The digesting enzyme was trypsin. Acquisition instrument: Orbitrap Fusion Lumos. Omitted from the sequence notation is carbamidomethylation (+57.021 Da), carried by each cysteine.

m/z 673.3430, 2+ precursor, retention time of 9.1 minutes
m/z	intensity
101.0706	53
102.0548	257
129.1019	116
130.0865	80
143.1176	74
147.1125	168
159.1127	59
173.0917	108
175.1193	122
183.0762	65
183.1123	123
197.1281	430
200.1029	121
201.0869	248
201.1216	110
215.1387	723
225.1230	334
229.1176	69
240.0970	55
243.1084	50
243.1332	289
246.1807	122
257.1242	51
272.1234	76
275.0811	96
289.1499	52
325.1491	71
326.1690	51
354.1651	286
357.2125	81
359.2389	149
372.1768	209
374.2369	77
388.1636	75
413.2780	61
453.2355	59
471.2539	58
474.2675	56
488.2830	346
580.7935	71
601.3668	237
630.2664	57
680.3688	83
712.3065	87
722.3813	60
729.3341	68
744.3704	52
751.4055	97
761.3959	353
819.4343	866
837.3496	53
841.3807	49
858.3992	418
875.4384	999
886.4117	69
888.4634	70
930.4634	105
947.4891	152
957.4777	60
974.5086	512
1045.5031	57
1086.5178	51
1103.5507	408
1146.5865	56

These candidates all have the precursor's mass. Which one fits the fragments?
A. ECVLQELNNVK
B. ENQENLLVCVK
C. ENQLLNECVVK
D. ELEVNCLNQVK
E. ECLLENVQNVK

D: ELEVNCLNQVK.

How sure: secure
Identified fragments: immonium Q = 101.0706, a1 = 102.0548, y1-H2O = 129.1019, y1-NH3 = 130.0865, y1 = 147.1125, int(EV-CO) = 201.1216, a2 = 215.1387, b2-H2O = 225.1230, int(EV) = 229.1176, int(NQ) = 243.1084, b2 = 243.1332, y2 = 246.1807, int(NC) = 275.0811, b3-H2O = 354.1651, y3-NH3 = 357.2125, b3 = 372.1768, y3 = 374.2369, int(NCL) = 388.1636, b4-H2O = 453.2355, y4 = 488.2830, y5 = 601.3668, y6-NH3 = 744.3704, y6 = 761.3959, b7-NH3 = 841.3807, b7 = 858.3992, y7 = 875.4384, y8-NH3 = 957.4777, y8 = 974.5086, y9-NH3 = 1086.5178, y9 = 1103.5507